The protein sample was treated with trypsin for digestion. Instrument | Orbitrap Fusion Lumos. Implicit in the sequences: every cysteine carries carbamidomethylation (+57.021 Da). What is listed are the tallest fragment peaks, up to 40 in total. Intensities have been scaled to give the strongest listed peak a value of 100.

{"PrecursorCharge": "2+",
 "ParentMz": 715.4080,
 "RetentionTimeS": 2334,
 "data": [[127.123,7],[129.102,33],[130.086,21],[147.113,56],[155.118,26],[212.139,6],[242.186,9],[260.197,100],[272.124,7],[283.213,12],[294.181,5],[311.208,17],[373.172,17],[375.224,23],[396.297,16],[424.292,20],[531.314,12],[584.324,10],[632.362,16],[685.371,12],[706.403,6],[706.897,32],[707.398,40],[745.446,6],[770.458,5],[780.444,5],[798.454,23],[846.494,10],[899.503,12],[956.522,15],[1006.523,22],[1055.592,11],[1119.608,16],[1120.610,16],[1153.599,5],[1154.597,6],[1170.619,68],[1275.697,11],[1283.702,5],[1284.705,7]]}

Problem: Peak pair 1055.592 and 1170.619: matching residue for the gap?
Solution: The interval measures 115.027 and matches aspartate (D), residue mass 115.027.

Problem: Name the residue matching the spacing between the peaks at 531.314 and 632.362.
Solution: A residue mass of 101.048, that of threonine (T), matches the observed gap of 101.048.

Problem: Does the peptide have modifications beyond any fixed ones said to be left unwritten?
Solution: Yes. On the peptide: an acetaldehyde adduct on the N-terminus.

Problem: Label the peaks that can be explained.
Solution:
| m/z | ion |
|---|---|
| 147.113 | y1 |
| 260.197 | y2 |
| 375.224 | y3 |
| 531.314 | y5 |
| 632.362 | y6 |
| 745.446 | y7 |
| 846.494 | y8 |
| 1006.523 | y9 |
| 1119.608 | y10 |
| 1275.697 | y12 |
| 155.118 | b1 |
| 212.139 | b2 |
| 311.208 | b3 |
| 424.292 | b4 |
| 584.324 | b5 |
| 685.371 | b6 |
| 798.454 | b7 |
| 899.503 | b8 |
| 956.522 | b9 |
| 1055.592 | b10 |
| 1170.619 | b11 |
| 1283.702 | b12 |
| 129.102 | y1-H2O |
| 130.086 | y1-NH3 |
| 242.186 | y2-H2O |
| 294.181 | b3-NH3 |
| 780.444 | b7-H2O |
| 1153.599 | b11-NH3 |
| 127.123 | a1 |
| 283.213 | a3 |
| 396.297 | a4 |
| 770.458 | a7 |
| 706.403 | prec-H2O²⁺ |
| 706.897 | prec-NH3²⁺ |
| 272.124 | int GVD |
| 373.172 | int TGVD |
| 707.398 | prec-NH3²⁺+i |
| 1120.610 | y10+i |
| 1154.597 | b11-NH3+i |
| 1284.705 | b12+i |

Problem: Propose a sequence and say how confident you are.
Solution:
  (+26)-KGVLCTITGVDIK - 0.90

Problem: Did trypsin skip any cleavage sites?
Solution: Total missed: 1 (after K1).

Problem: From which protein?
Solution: Uncharacterized protein (CUB97_08005, A0A2D3M5J7), residues 491 to 503.

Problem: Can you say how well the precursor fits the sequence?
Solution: The error is +0.3 ppm, given a calculated m/z of 715.4078.

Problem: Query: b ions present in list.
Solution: b1, b2, b3, b4, b5, b6, b7, b8, b9, b10, b11 and b12.